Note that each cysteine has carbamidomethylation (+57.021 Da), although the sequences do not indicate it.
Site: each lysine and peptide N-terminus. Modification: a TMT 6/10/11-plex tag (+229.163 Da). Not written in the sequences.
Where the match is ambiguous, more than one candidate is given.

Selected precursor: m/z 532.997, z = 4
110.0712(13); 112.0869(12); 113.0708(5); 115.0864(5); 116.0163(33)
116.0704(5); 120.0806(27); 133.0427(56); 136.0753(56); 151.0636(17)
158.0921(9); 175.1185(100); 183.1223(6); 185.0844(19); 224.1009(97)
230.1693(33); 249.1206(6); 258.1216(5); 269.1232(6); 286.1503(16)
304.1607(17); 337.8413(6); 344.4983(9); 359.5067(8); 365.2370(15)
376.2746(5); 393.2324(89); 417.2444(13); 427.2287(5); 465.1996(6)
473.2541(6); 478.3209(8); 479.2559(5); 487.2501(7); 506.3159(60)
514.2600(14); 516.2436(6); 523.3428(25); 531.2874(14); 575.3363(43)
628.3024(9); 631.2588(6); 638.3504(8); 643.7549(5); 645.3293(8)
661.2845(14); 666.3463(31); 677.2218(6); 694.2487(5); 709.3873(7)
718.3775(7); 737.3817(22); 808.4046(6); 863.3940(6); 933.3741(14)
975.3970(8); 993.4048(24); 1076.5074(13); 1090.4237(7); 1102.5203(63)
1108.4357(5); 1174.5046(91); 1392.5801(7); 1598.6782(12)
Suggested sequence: YLCAANVDFYNNLER, carrying a calcium ion in place of two protons (+37.947 Da) at an undetermined site (probable, 90%)
Source protein: Glycogen [starch] synthase (NEMVEDRAFT_v1g164483, A7RZD4); Residues: 202-216; Organism: Nematostella vectensis; Precursor neutral mass: 2127.959 Da
Fragment annotation:
110.0712(13) [?]; 112.0869(12) [imm. R-NH3]; 113.0708(5) [?]; 115.0864(5) [?]; 116.0163(33) [?]
116.0704(5) [?]; 120.0806(27) [imm. F]; 133.0427(56) [imm. C(cam)]; 136.0753(56) [imm. Y]; 151.0636(17) [?]
158.0921(9) [y(1)-NH3]; 175.1185(100) [y(1)]; 183.1223(6) [?]; 185.0844(19) [?]; 224.1009(97) [?]
230.1693(33) [intact tag]; 249.1206(6) [?]; 258.1216(5) [?]; 269.1232(6) [?]; 286.1503(16) [y(2)-H2O]
304.1607(17) [y(2)]; 337.8413(6) [?]; 344.4983(9) [?]; 359.5067(8) [?]; 365.2370(15) [a(1)]
376.2746(5) [?]; 393.2324(89) [b(1)]; 417.2444(13) [y(3)]; 427.2287(5) [?]; 465.1996(6) [?]
473.2541(6) [?]; 478.3209(8) [a(2)]; 479.2559(5) [?]; 487.2501(7) [?]; 506.3159(60) [b(2)]
514.2600(14) [y(4)-NH3]; 516.2436(6) [?]; 523.3428(25) [?]; 531.2874(14) [y(4)]; 575.3363(43) [?]
628.3024(9) [y(5)-NH3]; 631.2588(6) [?]; 638.3504(8) [a(3)]; 643.7549(5) [?]; 645.3293(8) [y(5)]
661.2845(14) [?]; 666.3463(31) [b(3)]; 677.2218(6) [?]; 694.2487(5) [?]; 709.3873(7) [a(4)]
718.3775(7) [?]; 737.3817(22) [b(4)]; 808.4046(6) [?]; 863.3940(6) [?]; 933.3741(14) [?]
975.3970(8) [?]; 993.4048(24) [?]; 1076.5074(13) [?]; 1090.4237(7) [y(8)-H2O]; 1102.5203(63) [?]
1108.4357(5) [y(8)]; 1174.5046(91) [b(8)]; 1392.5801(7) [y(11)]; 1598.6782(12) [b(11)]

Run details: Taxonomy: Nematostella vectensis. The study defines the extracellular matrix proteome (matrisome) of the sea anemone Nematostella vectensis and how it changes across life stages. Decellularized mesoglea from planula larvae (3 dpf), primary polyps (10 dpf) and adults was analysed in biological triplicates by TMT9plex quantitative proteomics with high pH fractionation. Sample conditions: material: decellularized mesoglea (extracellular matrix). The protein sample was treated with trypsin for digestion. The instrument in this experiment was Q Exactive.